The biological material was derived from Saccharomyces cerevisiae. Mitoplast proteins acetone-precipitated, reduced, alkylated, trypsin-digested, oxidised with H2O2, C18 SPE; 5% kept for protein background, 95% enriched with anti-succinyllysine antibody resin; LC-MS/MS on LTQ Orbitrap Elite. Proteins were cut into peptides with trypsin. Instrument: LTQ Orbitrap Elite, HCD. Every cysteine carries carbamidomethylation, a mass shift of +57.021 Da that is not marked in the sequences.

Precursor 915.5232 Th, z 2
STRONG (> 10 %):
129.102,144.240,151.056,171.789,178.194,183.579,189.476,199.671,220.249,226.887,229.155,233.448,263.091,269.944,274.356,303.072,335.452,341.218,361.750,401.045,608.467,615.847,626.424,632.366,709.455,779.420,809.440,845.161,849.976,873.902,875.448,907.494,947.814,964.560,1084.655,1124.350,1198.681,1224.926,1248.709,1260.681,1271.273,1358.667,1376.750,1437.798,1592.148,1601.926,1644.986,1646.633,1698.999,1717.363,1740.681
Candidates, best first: {"VIQLQK[Succinyl]IFQSSTKPL": 0.85}
Modifications: succinylation on K6; Elemental formula: C84H140N20O25; Mass error: +1.1 ppm; Bond coverage: 7 of 14; Source protein: Cytochrome c oxidase subunit 7, mitochondrial (COX7, P10174); Position in protein: 5-19
Marked peaks: y2 229.155 | b3 341.218 | y13++ 809.440 | y8 907.494 | y6 632.366 | b9 1198.681 | y11 1376.750 | b14++ 849.976 | y10-H2O++ 615.847